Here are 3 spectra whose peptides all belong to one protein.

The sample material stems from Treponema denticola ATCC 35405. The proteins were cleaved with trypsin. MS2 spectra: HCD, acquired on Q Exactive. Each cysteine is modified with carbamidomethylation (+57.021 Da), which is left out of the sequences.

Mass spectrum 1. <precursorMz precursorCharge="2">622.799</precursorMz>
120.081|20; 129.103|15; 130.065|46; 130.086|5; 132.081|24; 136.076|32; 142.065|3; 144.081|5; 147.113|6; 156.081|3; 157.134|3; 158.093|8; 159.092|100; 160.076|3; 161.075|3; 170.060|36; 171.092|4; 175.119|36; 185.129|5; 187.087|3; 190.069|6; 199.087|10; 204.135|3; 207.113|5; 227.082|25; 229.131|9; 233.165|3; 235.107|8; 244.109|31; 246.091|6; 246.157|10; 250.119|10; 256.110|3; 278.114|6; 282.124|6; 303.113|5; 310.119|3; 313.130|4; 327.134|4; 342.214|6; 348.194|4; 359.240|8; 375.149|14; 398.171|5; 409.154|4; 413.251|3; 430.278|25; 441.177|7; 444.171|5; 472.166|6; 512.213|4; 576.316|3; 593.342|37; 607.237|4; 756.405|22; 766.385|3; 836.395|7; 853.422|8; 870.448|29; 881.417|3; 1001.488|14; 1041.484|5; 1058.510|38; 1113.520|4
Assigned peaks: 175.119 [y1]; 246.157 [y2]; 359.240 [y3]; 430.278 [y4]; 593.342 [y5]; 756.405 [y6]; 870.448 [y7]; 1001.488 [y8]; 1058.510 [y9]; 244.109 [b2]; 375.149 [b3]; 158.093 [y1-NH3]; 229.131 [y2-NH3]; 342.214 [y3-NH3]; 413.251 [y4-NH3]; 576.316 [y5-NH3]; 853.422 [y7-NH3]; 1041.484 [y9-NH3]; 472.166 [b4-NH3]; 157.134 [int(AL-CO)]; 185.129 [int(AL)]; 207.113 [int(YA-CO)]; 235.107 [int(YA)]; 246.091 [int(MN)]; 250.119 [int(NY-CO)]; 278.114 [int(NY)]; 303.113 [int(GMN)]; 327.134 [int(YY)]; 348.194 [int(YAL)]; 398.171 [int(YYA)]; 409.154 [int(MNY)]; 441.177 [int(NYY)]; 512.213 [int(NYYA)]; 136.076 [immonium Y]; 159.092 [immonium W]
Top candidate: WGMNYYALAR
Conf.: 99%

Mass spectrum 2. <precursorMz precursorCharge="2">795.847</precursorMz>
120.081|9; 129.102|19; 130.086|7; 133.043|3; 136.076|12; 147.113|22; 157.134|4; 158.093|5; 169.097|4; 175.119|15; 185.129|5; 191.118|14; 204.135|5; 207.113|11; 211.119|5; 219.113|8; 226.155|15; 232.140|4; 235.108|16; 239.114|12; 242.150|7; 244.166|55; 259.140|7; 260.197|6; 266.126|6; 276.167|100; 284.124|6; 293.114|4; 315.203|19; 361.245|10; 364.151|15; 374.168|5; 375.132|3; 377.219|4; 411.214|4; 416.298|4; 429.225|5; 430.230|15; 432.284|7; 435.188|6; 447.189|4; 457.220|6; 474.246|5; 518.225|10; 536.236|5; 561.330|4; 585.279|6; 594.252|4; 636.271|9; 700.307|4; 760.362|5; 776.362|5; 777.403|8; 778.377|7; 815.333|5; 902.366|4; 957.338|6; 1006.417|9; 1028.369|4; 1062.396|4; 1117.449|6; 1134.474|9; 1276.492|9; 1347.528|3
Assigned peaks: 147.113 [y1]; 244.166 [y2]; 315.203 [y3]; 430.230 [y4]; 776.362 [y7]; 1006.417 [y9]; 1134.474 [y10]; 636.271 [y11(2+)]; 219.113 [b2]; 457.220 [b4]; 585.279 [b5]; 700.307 [b6]; 815.333 [b7]; 902.366 [b8]; 1062.396 [b9]; 1276.492 [b11]; 1347.528 [b12]; 129.102 [y1-H2O]; 130.086 [y1-NH3]; 226.155 [y2-H2O]; 1117.449 [y10-NH3]; 191.118 [a2]; 429.225 [a4]; 284.124 [int(DAP)]; 375.132 [int(CVD)]; 120.081 [immonium F]; 133.043 [immonium C(cam)]
Top candidate: AFTHQDDSCVDAPK
Conf.: 99%

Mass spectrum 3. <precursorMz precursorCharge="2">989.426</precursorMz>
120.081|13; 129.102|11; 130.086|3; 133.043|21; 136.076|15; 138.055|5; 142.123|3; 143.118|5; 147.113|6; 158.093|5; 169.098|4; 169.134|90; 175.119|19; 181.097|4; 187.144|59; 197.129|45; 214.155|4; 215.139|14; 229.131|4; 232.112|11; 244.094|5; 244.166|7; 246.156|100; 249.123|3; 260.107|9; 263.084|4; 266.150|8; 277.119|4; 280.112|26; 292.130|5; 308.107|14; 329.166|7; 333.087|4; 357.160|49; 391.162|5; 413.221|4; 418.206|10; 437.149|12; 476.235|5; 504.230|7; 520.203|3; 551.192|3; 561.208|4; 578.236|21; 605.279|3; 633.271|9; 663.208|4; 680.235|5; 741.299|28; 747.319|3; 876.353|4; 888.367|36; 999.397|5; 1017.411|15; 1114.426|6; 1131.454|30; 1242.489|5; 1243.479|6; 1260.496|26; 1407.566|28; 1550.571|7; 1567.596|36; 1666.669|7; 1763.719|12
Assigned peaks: 175.119 [y1]; 246.156 [y2]; 418.206 [y4]; 578.236 [y5]; 741.299 [y6]; 888.367 [y7]; 1017.411 [y8]; 1131.454 [y9]; 1260.496 [y10]; 1407.566 [y11]; 1567.596 [y12]; 1666.669 [y13]; 1763.719 [y14]; 215.139 [b2]; 158.093 [y1-NH3]; 229.131 [y2-NH3]; 561.208 [y5-NH3]; 999.397 [y8-H2O]; 1114.426 [y9-NH3]; 1242.489 [y10-H2O]; 1243.479 [y10-NH3]; 1550.571 [y12-NH3]; 197.129 [b2-H2O]; 187.144 [a2]; 232.112 [int(VC-CO)]; 244.094 [int(EN)]; 249.123 [int(FE-CO)]; 260.107 [int(VC)]; 277.119 [int(FE)]; 280.112 [int(CF-CO)]; 308.107 [int(CF)]; 333.087 [int(CGD)]; 357.160 [int(PVC)]; 391.162 [int(FEN)]; 437.149 [int(CFE)]; 504.230 [int(PVCF)]; 520.203 [int(FENE)]; 551.192 [int(CFEN)]; 633.271 [int(PVCFE)]; 747.319 [int(PVCFEN)]; 120.081 [immonium F]; 133.043 [immonium C(cam)]; 136.076 [immonium Y]
Top candidate: TIPVCFENEFYCGDAR
Conf.: 99%

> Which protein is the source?
Uncharacterized protein (TDE_0537, Q73QA6).

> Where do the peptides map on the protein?
TIPVCFENEFYCGDAR (133-148), AFTHQDDSCVDAPK (174-187), WGMNYYALAR (213-222).

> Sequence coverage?
Covered residues: 40/324 (12%).